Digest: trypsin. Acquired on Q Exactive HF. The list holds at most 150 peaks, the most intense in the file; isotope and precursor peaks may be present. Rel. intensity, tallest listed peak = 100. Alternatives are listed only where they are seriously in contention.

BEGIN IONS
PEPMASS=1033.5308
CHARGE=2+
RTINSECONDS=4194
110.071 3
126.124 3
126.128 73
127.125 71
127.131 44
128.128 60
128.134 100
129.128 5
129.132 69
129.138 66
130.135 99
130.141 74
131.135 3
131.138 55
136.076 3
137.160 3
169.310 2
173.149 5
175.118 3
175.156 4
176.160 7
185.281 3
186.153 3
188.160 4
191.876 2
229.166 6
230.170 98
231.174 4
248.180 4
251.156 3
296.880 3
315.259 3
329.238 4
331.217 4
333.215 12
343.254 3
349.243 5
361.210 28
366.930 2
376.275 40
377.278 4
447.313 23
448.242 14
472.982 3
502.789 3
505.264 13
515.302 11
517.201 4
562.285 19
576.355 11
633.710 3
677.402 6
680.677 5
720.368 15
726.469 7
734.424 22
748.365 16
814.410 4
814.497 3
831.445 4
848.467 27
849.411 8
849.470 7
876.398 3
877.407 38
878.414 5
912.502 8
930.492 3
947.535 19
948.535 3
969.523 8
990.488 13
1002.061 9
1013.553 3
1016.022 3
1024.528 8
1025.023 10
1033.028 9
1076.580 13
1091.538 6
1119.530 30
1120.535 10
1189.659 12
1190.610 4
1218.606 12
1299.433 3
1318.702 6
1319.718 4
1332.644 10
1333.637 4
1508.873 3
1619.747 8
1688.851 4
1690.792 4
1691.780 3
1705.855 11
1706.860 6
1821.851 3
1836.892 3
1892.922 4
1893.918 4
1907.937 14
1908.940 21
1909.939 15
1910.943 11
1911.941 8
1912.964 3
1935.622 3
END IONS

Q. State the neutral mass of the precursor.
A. 2065.047 Da, where the mass equals 2 times (m/z − 1.00728).

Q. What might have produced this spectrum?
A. (+229.16)-MSGGWELEVNGTEAK(+229.16), probability 0.99

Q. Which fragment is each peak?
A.
y1	376.275
y2	447.313
y3	576.355
y4	677.402
y5	734.424
y6	848.467
y7	947.535
y8	1076.580
y9	1189.659
y10	1318.702
y14	1705.855
b1	361.210
b2	448.242
b3	505.264
b4	562.285
b5	748.365
b6	877.407
b7	990.488
b8	1119.530
b9	1218.606
b10	1332.644
b13	1619.747
b14	1690.792
y6-17	831.445
a1	333.215
a5	720.368
a6	849.411
a8	1091.538
a9	1190.610
p-18(2+)	1024.528
whole tag	230.170
reporter	126.124
reporter	126.128
reporter	127.125
reporter	127.131
reporter	128.128
reporter	128.134
reporter	129.128
reporter	129.132
reporter	129.138
reporter	130.135
reporter	130.141
reporter	131.135
reporter	131.138
whole tag isotope	231.174
y1 isotope	377.278
y6 isotope	849.470
b6 isotope	878.414
y7 isotope	948.535
p-18(2+) isotope	1025.023
b8 isotope	1120.535
y10 isotope	1319.718
b10 isotope	1333.637
b14 isotope	1691.780
y14 isotope	1706.860

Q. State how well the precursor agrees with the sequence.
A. The theoretical value, m/z 1033.5351, yields a relative error of -4.1 ppm.